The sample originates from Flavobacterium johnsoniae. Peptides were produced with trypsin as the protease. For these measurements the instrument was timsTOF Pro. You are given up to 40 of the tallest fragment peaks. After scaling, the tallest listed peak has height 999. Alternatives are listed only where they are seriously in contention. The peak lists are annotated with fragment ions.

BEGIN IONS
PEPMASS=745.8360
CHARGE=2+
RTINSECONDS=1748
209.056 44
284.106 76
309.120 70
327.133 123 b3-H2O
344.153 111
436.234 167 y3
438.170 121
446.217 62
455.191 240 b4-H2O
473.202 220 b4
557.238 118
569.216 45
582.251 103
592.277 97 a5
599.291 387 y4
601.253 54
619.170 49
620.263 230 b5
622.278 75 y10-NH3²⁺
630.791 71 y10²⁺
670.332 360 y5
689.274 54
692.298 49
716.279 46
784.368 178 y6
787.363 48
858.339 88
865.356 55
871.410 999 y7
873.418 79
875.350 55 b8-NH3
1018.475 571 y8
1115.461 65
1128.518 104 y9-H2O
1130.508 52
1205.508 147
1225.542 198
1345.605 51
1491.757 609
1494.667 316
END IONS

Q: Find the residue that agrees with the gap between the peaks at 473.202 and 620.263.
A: Gap of 147.061 observed, consistent with residue mass 147.068 for phenylalanine (F).

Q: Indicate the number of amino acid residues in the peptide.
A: Residues: 12.

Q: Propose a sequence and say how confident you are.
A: ETNQFSNAYNFR 99%